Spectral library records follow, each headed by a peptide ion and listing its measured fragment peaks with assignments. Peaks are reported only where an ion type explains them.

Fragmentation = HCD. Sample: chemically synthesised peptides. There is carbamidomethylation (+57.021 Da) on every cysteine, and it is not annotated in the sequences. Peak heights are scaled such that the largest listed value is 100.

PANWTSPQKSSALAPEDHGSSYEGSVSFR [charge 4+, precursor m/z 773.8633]
<peaks>
mz[141.102] = 26 "a2"
mz[169.097] = 35 "b2"
mz[283.140] = 34 "b3"
mz[652.338] = 18 "y6"
mz[657.300] = 25 "b6"
mz[720.367] = 18 "b14^2"
mz[769.362] = 36 "parent-H2O^4"
mz[769.612] = 89 "parent-NH3^4"
mz[769.861] = 84 "parent-NH3^4 isotope"
mz[781.387] = 16 "y7"
mz[812.718] = 24 "y23^3"
mz[827.360] = 100 "y15^2"
mz[841.729] = 24 "y24^3"
mz[862.879] = 47 "y16^2"
mz[863.381] = 58 "y16^2 isotope"
mz[875.414] = 40 "y25^3"
mz[919.420] = 39 "y17^2"
mz[937.447] = 33 "y26^3"
mz[954.938] = 22 "y18^2"
mz[955.440] = 31 "y18^2 isotope"
mz[975.453] = 53 "y27^3"
mz[998.455] = 36 "y19^2"
mz[999.131] = 28 "y28^3"
mz[999.464] = 61 "y28^3 isotope"
mz[1041.973] = 33 "y20^2"
mz[1175.532] = 19 "y11"
</peaks>
Posterior probability: 0.99

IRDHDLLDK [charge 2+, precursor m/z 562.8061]
<peaks>
mz[129.102] = 23 "y1-H2O"
mz[130.086] = 8 "y1-NH3"
mz[147.113] = 29 "y1"
mz[244.129] = 5 "y2-H2O"
mz[262.139] = 38 "y2"
mz[375.223] = 13 "y3"
mz[375.698] = 13 "b6^2"
mz[385.219] = 15 "b3"
mz[432.241] = 6 "b7^2"
mz[488.308] = 37 "y4"
mz[489.753] = 51 "b8^2"
mz[522.279] = 5 "b4"
mz[553.802] = 100 "parent-H2O^2"
mz[637.305] = 52 "b5"
mz[740.392] = 13 "y6"
mz[750.389] = 16 "b6"
mz[835.477] = 4 "a7"
mz[855.418] = 6 "y7"
mz[863.473] = 38 "b7"
mz[978.501] = 44 "b8"
</peaks>
Posterior probability: 0.99